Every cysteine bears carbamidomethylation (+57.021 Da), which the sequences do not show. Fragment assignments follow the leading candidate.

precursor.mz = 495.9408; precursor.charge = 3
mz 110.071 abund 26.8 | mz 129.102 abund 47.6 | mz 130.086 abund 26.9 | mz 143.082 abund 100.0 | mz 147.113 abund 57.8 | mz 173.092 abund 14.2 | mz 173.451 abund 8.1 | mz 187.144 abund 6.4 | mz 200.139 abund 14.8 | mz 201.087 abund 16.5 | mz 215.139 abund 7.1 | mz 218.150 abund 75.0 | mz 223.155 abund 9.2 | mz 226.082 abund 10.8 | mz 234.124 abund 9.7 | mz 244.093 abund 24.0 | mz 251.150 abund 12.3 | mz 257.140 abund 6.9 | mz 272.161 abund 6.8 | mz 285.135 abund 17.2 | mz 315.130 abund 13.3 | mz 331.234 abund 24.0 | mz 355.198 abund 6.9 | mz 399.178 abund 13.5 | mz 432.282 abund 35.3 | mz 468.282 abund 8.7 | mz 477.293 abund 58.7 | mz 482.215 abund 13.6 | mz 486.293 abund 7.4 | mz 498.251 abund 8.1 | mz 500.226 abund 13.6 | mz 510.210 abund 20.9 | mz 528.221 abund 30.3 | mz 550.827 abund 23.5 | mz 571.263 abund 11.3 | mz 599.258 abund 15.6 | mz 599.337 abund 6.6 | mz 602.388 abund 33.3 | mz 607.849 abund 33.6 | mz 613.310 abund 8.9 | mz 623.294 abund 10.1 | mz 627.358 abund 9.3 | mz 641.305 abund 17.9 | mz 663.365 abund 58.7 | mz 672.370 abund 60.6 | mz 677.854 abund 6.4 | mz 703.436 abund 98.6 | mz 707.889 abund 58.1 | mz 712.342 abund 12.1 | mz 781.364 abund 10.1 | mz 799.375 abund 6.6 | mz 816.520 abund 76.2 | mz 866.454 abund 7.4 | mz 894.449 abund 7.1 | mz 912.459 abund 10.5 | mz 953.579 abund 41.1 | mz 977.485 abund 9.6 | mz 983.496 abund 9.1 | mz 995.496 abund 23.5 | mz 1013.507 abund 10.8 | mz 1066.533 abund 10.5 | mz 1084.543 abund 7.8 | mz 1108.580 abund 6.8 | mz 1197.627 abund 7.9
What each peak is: Imm-H at 110.071, y1-H2O at 129.102, y1-NH3 at 130.086, b2 at 143.082, y1 at 147.113, AE-CO internal at 173.092, IT-CO internal at 187.144, y2-H2O at 200.139, AE internal at 201.087, IT internal at 215.139, y2 at 218.150, HI-CO internal at 223.155, EN-H2O internal at 226.082, EN internal at 244.093, HI internal at 251.150, FH-CO internal at 257.140, ITG internal at 272.161, FH internal at 285.135, AEN internal at 315.130, y3 at 331.234, NFH internal at 399.178, y4 at 432.282, y9++ at 477.293, ENFH internal at 528.221, y10++ at 550.827, y11-NH3++ at 599.337, y6 at 602.388, y11++ at 607.849, y12-H2O++ at 663.365, y12++ at 672.370, y7 at 703.436, y13++ at 707.889, y8 at 816.520, y9 at 953.579
Sequences that fit: {"AAENFHITGITLAK": 0.99}
Formula: C67H108N18O20; Precursor mass error: +1.2 ppm; Explained intensity: 78%; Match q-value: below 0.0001; Species: Sulfurospirillum multivorans; Observed mass: 1484.801 Da; Order not fixed by the main ion series: G9-I10

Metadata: Species listed for the study: Sulfurospirillum multivorans and Sulfurospirillum cavolei NBRC 109482. Proteolysis: trypsin. Precursors were fragmented using HCD; instrument: Orbitrap Fusion.